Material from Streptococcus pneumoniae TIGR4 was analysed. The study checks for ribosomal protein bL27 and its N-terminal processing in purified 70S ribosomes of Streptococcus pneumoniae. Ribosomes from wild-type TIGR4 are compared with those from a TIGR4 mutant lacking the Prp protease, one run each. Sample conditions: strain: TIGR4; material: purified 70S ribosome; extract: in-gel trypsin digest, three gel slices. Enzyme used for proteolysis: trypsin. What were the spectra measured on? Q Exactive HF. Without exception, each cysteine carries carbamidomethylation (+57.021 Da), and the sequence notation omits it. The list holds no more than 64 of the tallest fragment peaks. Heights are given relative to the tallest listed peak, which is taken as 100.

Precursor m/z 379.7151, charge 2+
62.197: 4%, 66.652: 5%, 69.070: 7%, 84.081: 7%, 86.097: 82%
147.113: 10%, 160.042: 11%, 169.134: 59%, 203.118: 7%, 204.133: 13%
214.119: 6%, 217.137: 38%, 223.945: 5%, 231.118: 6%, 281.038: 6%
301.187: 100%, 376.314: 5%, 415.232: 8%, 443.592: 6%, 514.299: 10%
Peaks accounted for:
- y1 +K, 147.113
- y2 +G, 204.133
- y3 +P, 301.187
- y4 +N, 415.232
- y5 +V, 514.299
- a2, 217.137
- internal-VN, 214.119
- internal-MV, 231.118
- imm K-NH3, 84.081
- imm L/I, 86.097
ID: IMVNPGK (very strong)
PTMs: none | Formula: C33H59N9O9S | Theoretical neutral mass: 757.4156 Da | Precursor mass error: +0.0 ppm | Bonds covered: 5 of 6 | Organism: Streptococcus pneumoniae | Observed mass: 757.416 Da | Residues whose order the peaks leave open: I1-M2